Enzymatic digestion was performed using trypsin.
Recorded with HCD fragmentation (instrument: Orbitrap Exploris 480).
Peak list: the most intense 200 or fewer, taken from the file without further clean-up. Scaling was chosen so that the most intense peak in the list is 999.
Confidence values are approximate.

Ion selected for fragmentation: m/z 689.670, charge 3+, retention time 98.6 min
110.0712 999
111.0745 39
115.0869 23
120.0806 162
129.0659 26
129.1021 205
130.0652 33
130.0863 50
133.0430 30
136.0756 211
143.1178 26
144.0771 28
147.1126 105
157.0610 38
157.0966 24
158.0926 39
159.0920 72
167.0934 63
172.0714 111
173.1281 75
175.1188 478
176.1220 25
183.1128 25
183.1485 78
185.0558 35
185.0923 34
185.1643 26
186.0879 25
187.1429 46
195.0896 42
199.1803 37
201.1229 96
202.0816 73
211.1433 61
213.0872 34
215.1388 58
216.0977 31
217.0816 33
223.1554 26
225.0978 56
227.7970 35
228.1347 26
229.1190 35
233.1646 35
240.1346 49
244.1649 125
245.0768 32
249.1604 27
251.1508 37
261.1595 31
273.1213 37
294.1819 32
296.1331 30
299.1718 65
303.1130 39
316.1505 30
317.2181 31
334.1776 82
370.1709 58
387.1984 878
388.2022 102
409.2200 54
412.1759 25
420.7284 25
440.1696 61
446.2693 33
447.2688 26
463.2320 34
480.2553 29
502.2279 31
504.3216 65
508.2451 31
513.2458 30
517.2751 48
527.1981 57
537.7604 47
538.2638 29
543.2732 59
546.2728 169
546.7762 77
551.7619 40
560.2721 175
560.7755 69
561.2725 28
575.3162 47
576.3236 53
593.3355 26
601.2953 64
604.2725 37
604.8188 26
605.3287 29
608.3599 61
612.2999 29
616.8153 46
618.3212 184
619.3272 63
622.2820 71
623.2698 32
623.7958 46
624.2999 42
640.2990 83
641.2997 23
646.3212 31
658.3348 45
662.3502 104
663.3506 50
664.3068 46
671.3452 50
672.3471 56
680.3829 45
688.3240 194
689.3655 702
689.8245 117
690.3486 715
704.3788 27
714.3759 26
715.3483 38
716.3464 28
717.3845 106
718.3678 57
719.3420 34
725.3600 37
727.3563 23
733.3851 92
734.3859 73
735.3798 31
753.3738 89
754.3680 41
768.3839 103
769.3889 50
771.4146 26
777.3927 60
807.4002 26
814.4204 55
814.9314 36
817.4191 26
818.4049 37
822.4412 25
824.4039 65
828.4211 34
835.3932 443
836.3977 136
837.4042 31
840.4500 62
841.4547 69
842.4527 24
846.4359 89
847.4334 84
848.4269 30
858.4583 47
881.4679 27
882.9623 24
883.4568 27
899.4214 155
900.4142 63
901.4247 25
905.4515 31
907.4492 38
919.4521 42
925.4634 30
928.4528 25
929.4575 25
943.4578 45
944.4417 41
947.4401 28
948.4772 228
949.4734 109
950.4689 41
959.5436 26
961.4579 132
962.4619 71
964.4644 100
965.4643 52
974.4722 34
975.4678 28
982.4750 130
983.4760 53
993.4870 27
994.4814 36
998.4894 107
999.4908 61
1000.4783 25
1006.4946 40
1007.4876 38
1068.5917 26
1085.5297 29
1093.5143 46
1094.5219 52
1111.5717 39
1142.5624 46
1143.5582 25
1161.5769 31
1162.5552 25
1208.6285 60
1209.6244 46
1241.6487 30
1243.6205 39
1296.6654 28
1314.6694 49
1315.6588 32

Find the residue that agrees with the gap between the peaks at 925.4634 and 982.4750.
The residue mass of glycine (G) is 57.0215, which matches the gap of 57.0116.

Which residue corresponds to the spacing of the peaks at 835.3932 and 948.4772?
The separation is 113.0840, consistent with leucine or isoleucine (L/I) at residue mass 113.0841.

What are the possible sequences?
NGMHSLIATGHLFSVDPDR, secure

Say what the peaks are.
110.0712 = Imm-H; 111.0745 = Imm-H isotope; 120.0806 = Imm-F; 144.0771 = a2+; 158.0926 = y1-NH3+; 167.0934 = internal-GH-CO; 172.0714 = b2+; 173.1281 = internal-SL-CO; 175.1188 = y1+; 176.1220 = y1+ isotope; 183.1128 = internal-SL-H2O; 185.0923 = internal-DP-CO; 195.0896 = internal-GH; 201.1229 = internal-SL; 213.0872 = internal-DP; 223.1554 = internal-HL-CO; 225.0978 = internal-HS; 233.1646 = internal-LF-CO; 251.1508 = internal-HL; 261.1595 = internal-LF; 273.1213 = y2-NH3+; 296.1331 = internal-TGH; 303.1130 = b3+; 334.1776 = internal-FSV; 370.1709 = y3-NH3+; 387.1984 = y3+; 388.2022 = y3+ isotope; 409.2200 = internal-TGHL; 412.1759 = a4+; 440.1696 = b4+; 463.2320 = b9++; 502.2279 = y4+; 527.1981 = b5+; 543.2732 = y9++; 551.7619 = b11-NH3++; 560.2721 = b11++; 560.7755 = b11++ isotope; 561.2725 = b11++ 2nd isotope; 601.2953 = y5+; 616.8153 = b12++; 622.2820 = b6-H2O+; 623.2698 = b6-NH3+; 714.3759 = y13++; 725.3600 = b14-NH3++; 753.3738 = b7+; 814.4204 = y15++; 824.4039 = b8+; 835.3932 = y7+; 836.3977 = y7+ isotope; 837.4042 = y7+ 2nd isotope; 882.9623 = y16++; 883.4568 = y16++ isotope; 907.4492 = b9-H2O+; 925.4634 = b9+; 948.4772 = y8+; 949.4734 = y8+ isotope; 950.4689 = y8+ 2nd isotope; 964.4644 = b10-H2O+; 965.4643 = b10-H2O+ isotope; 982.4750 = b10+; 983.4760 = b10+ isotope; 1085.5297 = y9+; 1142.5624 = y10+; 1143.5582 = y10+ isotope; 1243.6205 = y11+
Likely interfering peptide: SNPVHEIQSLDEVTNLDR [z=3] - 202.0816 = b2+; 517.2751 = y4+; 618.3212 = y5+; 664.3068 = b6+; 717.3845 = y6+; 777.3927 = b7+; 846.4359 = y7+; 905.4515 = b8+; 961.4579 = y8+; 1161.5769 = y10+